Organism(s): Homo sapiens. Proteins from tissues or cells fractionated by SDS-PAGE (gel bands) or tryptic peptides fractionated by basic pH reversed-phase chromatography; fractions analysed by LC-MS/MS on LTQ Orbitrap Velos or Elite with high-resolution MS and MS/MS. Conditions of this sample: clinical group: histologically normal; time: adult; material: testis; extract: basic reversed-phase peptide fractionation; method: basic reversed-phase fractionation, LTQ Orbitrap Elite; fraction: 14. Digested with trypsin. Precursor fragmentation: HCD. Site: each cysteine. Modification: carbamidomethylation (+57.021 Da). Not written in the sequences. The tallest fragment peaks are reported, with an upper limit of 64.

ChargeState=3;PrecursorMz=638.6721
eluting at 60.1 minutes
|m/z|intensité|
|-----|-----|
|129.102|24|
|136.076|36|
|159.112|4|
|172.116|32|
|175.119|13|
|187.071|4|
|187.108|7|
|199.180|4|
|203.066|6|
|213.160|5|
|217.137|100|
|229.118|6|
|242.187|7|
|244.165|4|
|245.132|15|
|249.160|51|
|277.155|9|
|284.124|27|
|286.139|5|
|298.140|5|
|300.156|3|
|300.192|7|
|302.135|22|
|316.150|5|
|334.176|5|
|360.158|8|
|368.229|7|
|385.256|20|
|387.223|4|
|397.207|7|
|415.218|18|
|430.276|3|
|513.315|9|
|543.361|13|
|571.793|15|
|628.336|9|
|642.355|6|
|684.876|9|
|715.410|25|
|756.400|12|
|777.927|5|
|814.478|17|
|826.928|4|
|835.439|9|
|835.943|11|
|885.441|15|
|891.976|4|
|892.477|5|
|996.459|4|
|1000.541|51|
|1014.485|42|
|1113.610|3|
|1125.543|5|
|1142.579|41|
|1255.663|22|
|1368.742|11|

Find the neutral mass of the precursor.
Applying (m/z − 1.00728) × 3 yields 1912.994 Da.

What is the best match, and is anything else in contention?
#1 MLDSVLLKEENEQPLR: confident, 99%

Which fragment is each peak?
159.112 → internal-SV-28
175.119 → y1
187.108 → internal-SV
203.066 → internal-DS
213.160 → internal-VL
217.137 → a2
229.118 → internal-LD
242.187 → internal-LK
245.132 → b2
284.124 → internal-DSV-18
298.140 → internal-LDS-18
300.192 → internal-SVL
302.135 → internal-DSV
316.150 → internal-LDS
360.158 → b3
368.229 → y3-17
385.256 → y3
415.218 → internal-LDSV
513.315 → y4
571.793 → y9(2+)
628.336 → y10(2+)
642.355 → y5
684.876 → y11(2+)
756.400 → y6
777.927 → y13(2+)
826.928 → y14-17(2+)
835.439 → y14(2+)
835.943 → y14(2+)+i
885.441 → y7
891.976 → y15(2+)
892.477 → y15(2+)+i
1014.485 → y8
1125.543 → y9-17
1142.579 → y9
1255.663 → y10
1368.742 → y11